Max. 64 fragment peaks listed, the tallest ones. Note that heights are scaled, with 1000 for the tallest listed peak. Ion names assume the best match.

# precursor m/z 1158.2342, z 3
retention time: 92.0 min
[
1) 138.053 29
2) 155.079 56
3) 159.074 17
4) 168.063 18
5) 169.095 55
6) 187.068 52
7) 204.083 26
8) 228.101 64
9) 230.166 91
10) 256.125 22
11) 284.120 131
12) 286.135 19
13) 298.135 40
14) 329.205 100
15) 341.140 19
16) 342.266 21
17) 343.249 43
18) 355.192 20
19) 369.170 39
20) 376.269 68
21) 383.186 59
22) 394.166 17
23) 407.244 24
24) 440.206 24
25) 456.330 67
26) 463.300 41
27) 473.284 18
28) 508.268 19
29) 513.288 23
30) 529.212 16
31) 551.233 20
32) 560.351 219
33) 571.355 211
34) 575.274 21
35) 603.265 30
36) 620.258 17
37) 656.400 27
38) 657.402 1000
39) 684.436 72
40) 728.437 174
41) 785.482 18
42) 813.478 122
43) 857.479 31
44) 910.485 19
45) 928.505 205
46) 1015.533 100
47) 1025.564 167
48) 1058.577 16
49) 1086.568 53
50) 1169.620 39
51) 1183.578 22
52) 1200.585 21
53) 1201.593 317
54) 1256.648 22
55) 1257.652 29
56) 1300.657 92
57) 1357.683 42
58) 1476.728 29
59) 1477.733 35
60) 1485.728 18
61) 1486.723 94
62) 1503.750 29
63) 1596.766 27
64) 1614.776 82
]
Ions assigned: y1 (376.269), y2 (463.300), y3 (560.351), y4 (657.402), y4 2+ (329.205), y5 (728.437), y6 (857.479), y8 (1025.564), y8 2+ (513.288), y10 (1169.620), y11 (1256.648), y13 (1476.728), b1 (343.249), b2 (456.330), b3 (571.355), b4 (684.436), b5 (813.478), b6 (928.505), b7 (1015.533), b8 (1086.568), b9 (1201.593), b10 (1300.657), b11 (1357.683), b12 (1486.723), b13 (1614.776), b6-H2O (910.485), b9-H2O (1183.578), b13-H2O (1596.766), a5 (785.482), a8 (1058.577), internal-PG (155.079), internal-SA (159.074), internal-PA (169.095), internal-AD (187.068), internal-SPA (256.125), internal-PGE (284.120), internal-ADV (286.135), internal-PAE (298.135), internal-PAEA (369.170), internal-PGEV (383.186), internal-PGEVG (440.206), internal-PGEVGY (603.265), whole tag (230.166), y11 13C (1257.652), y13 13C (1477.733)
Candidates, best first:
1. [TMT6plex]-LIDLEDSADVGEQPGEVGYSGSPAEAPPSK[TMT6plex] (99%)
Elemental formula: C145[13C]8H240N34[15N]2O55; Monoisotopic mass: 3471.7299 Da; Matched intensity: 90%; Protein: RalBP1-associated Eps domain-containing protein 1 (Reps1, O54916); Location: 371-400; Order taken from the database: P14-V17, G18-Y19, G21-S22, P23-A24

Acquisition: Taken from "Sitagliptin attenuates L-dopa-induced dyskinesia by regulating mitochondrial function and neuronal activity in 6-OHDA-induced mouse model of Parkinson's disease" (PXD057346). Sampled organism(s): Mus musculus. Proteins were digested with trypsin. The peptide ions were fragmented by HCD; the mass spectrometer was Orbitrap Exploris 240.